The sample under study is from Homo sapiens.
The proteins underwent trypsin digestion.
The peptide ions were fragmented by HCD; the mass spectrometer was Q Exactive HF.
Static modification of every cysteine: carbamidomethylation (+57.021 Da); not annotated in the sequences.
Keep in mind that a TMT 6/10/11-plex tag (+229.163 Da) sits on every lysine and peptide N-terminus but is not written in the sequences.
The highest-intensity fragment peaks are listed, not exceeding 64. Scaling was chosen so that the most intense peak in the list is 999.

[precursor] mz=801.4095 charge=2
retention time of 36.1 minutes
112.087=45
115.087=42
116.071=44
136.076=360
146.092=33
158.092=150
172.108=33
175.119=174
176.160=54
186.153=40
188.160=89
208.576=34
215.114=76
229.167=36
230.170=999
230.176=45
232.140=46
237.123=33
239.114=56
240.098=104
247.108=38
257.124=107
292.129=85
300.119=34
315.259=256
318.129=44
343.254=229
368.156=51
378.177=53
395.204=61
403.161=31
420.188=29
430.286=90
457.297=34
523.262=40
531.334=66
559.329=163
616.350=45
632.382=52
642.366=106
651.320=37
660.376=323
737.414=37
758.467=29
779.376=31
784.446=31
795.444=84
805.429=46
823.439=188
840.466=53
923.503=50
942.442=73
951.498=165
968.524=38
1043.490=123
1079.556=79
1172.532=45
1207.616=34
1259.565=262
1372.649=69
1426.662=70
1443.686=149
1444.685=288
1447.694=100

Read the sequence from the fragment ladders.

The 2+ precursor at m/z 801.4095 corresponds to a neutral mass of 1600.804 Da.

y series, reading in from the C-terminus, initial value water plus a proton (19.018):
y1 175.119: +156.101 = R
y2 232.140: +57.021 = G
y3 395.204: +163.064 = Y
y4 523.262: +128.058 = Q
y5 651.320: +128.058 = Q
y6 779.376: +128.056 = Q
y7 942.442: +163.066 = Y
y8 1043.490: +101.048 = T
y9 1172.532: +129.042 = a mass that would fit E
y10 1259.565: +87.033 = S
Interval from the last y ion to the full peptide (MH+): 342.25 = L/I with the terminal +229.16

b series (read from the N-terminus; start 1.007, a proton):
b1 343.254: +342.247 = L/I with the terminal +229.16
b2 430.286: +87.032 = S
b3 559.329: +129.043 = a mass that would fit E
b4 660.376: +101.047 = T
b5 823.439: +163.063 = Y
b6 951.498: +128.059 = Q
b7 1079.556: +128.058 = Q
b8 1207.616: +128.060 = Q
Subtracting water and the last b ion from MH+: 376.19 = residues left unassigned

These steps get as far as LS[gap 129.043]TYQQQYGR, leaving the gaps open. I and L are not distinguished.

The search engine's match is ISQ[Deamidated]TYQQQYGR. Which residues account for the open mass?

- Q[Deamidated]: calculated 129.043, observed 129.043
The whole peptide comes to 1600.805 Da, against 1600.804 measured.

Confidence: confident
Fragment matches: whole tag at 230.170, imm. Y at 136.076, b4 at 660.376, y10 at 1259.565, a1 at 315.259, b1 at 343.254, b5 at 823.439, y1 at 175.119, b6 at 951.498, b3 at 559.329, y1-NH3 at 158.092, y8 at 1043.490, int(QQ) at 257.124, b4-H2O at 642.366, b2 at 430.286, int(YQ) at 292.129, a5 at 795.444, b7 at 1079.556, y2-NH3 at 215.114, y7 at 942.442, a3 at 531.334, y3 at 395.204, y3-NH3 at 378.177, a4 at 632.382, a6 at 923.503, y2 at 232.140, b5-H2O at 805.429, imm. R-NH3 at 112.087, y9 at 1172.532, int(SQ[Deamidated]T) at 318.129, y4 at 523.262, y5 at 651.320, b8 at 1207.616, int(SQ[Deamidated]T-H2O) at 300.119, y6 at 779.376, int(YQQ) at 420.188